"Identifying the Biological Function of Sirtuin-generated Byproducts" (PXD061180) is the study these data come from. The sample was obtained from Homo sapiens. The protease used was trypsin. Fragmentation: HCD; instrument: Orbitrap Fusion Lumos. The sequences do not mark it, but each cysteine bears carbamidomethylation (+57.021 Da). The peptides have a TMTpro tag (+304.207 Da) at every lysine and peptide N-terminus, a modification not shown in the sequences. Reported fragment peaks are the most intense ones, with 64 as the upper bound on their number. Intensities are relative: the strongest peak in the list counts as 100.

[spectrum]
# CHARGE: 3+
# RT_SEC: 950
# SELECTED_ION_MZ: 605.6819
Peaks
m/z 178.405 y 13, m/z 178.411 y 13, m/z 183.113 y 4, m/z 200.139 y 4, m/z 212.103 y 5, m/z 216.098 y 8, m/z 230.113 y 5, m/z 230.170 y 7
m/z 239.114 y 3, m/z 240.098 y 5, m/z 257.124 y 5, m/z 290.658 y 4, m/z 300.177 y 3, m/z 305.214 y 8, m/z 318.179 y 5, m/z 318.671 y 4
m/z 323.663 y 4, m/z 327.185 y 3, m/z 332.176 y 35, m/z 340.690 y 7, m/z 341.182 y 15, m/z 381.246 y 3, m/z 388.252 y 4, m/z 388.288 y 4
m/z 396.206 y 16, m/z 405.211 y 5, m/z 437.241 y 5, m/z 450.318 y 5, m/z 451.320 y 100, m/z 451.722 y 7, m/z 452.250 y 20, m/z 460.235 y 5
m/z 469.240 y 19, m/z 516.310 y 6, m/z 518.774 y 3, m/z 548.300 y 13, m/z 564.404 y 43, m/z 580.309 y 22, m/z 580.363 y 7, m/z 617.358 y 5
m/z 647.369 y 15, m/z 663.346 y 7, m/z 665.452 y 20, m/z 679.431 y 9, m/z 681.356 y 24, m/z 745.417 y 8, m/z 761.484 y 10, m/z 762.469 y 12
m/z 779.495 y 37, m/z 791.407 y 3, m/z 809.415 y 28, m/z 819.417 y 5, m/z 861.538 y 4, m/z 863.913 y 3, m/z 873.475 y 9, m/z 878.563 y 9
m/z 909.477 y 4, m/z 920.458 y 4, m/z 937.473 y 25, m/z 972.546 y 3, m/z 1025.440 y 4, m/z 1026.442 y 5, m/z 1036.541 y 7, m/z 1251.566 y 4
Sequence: M(+15.99)QTQQVNTLK
Certainty: firm, 99%
Mods: oxidation on M1 | Elemental formula: C65[13C]14H137N17[15N]4O24S | Precursor mass error: +1.2 ppm | Matched intensity: 62% | Bond coverage: 9 of 9 | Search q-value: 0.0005 | From protein: Rho-associated protein kinase 2 (ROCK2, O75116) | Taxon: Homo sapiens | Neutral mass: 1814.024 Da
Peaks accounted for: 451.320: y1 +K; 564.404: y2 +L; 665.452: y3 +T; 779.495: y4 +N; 878.563: y5 +V; 452.250: b1 +M(+15.99); 580.309: b2 +Q; 681.356: b3 +T; 809.415: b4 +Q; 937.473: b5 +Q; 1036.541: b6 +V; 761.484: y4-H2O; 762.469: y4-NH3; 381.246: y4-H2O++; 861.538: y5-NH3; 516.310: b2-CH4SO; 617.358: b3-CH4SO; 663.346: b3-H2O; 745.417: b4-CH4SO; 791.407: b4-H2O; 873.475: b5-CH4SO; 972.546: b6-CH4SO; 909.477: a5; 212.103: int QT-H2O; 216.098: int NT; 230.113: int QT; 257.124: int QQ; 305.214: tag ion